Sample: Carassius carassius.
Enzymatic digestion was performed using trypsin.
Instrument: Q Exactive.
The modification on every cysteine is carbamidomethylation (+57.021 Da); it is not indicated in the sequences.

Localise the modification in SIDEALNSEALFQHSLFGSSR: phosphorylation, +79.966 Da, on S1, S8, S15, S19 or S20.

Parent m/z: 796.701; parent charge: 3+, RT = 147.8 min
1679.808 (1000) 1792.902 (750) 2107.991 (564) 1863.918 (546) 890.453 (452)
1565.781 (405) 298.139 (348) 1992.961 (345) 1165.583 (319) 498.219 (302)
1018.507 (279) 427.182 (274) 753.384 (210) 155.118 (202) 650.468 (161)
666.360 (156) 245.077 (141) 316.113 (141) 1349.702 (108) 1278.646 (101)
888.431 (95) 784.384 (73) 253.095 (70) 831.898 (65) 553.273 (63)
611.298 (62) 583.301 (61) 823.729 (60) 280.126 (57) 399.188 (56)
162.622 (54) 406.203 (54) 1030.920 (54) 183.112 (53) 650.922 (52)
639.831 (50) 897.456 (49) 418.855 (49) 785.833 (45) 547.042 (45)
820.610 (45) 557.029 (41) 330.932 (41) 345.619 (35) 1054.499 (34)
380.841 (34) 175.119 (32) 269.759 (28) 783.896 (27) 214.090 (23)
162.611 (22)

The modification is placed on S1, which gives S(+79.97)IDEALNSEALFQHSLFGSSR. The site that agrees with y15 at 1679.808, y16 at 1792.902 and y19 at 2107.991 is S1 and not S8. Ion(s) y15 at 1679.808, y16 at 1792.902 and y19 at 2107.991: match for S1, no match for S15. Modification at S1 explains y15 at 1679.808, y16 at 1792.902 and y19 at 2107.991; modification at S19 does not.

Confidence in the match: near certain, 99%
Matched peaks: y1 (175.12), b2-H3PO4 (183.11), int. DE (245.08), a2 (253.10), b3-H3PO4 (298.14), int. DEA (316.11), y4 (406.20), b4-H3PO4 (427.18), b5-H3PO4 (498.22), y5 (553.27), y10²⁺ (583.30), b6-H3PO4 (611.30), y11²⁺ (639.83), y6 (666.36), y7 (753.38), y15-NH3²⁺ (831.90), y16-NH3²⁺ (888.43), y8 (890.45), y9 (1018.51), y19²⁺ (1054.50), y10 (1165.58), y11 (1278.65), y12 (1349.70), y14 (1565.78), y15 (1679.81), y16 (1792.90), y17 (1863.92), y18 (1992.96), y19 (2107.99)